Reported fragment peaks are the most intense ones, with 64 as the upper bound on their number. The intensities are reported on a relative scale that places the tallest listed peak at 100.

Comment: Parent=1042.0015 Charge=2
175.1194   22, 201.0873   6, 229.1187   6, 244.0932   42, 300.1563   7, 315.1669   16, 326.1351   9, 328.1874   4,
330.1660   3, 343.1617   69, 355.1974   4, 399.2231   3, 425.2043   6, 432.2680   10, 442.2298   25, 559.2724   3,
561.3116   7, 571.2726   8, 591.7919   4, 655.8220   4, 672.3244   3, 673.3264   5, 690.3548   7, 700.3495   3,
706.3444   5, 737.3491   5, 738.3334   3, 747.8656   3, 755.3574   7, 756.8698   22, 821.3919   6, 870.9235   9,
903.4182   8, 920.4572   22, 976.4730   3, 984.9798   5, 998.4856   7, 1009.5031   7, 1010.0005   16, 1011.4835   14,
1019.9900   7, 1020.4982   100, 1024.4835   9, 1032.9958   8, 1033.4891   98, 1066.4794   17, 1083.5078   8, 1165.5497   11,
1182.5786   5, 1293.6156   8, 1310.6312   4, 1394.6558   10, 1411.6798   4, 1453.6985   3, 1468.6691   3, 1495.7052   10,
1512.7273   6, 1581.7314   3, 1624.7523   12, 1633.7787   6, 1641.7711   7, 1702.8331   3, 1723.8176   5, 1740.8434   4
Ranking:
1. [Carbamyl]-AEVVETTQVYTEEETRR: very high
Mods: carbamylation on the N-terminus
Error: +0.9 ppm
Share of listed intensity explained: 67%
From protein: Plectin (PLEC, Q15149)
Location: 3686-3702
Measured neutral mass: 2081.988 Da
Matched peaks: y1 at 175.1194, EV internal at 229.1187, b2 at 244.0932, a3 at 315.1669, EVV internal at 328.1874, VET internal at 330.1660, b3 at 343.1617, y3 at 432.2680, b4 at 442.2298, y4 at 561.3116, b5 at 571.2726, y9++ at 591.7919, y10++ at 655.8220, b6 at 672.3244, y5-NH3 at 673.3264, y5 at 690.3548, y11++ at 706.3444, y12-H2O++ at 747.8656, b7-H2O at 755.3574, y12++ at 756.8698, y13++ at 821.3919, y14++ at 870.9235, y7-NH3 at 903.4182, y16-NH3++ at 976.4730, y16++ at 984.9798, p-H2O++ at 1032.9958, p-NH3++ at 1033.4891, y8-NH3 at 1066.4794, y8 at 1083.5078, y9-NH3 at 1165.5497, y9 at 1182.5786, y10-NH3 at 1293.6156, y10 at 1310.6312, y11-NH3 at 1394.6558, y11 at 1411.6798, y12-NH3 at 1495.7052, y12 at 1512.7273, y13-NH3 at 1624.7523, y13 at 1641.7711, y14-NH3 at 1723.8176, y14 at 1740.8434

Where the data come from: Sample: Homo sapiens. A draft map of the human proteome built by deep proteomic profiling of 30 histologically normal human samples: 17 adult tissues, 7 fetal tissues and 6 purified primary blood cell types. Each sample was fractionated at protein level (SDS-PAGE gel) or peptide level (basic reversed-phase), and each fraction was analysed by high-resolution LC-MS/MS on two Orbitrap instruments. Peptides were generated by digestion with trypsin. Note that fragmentation was by HCD.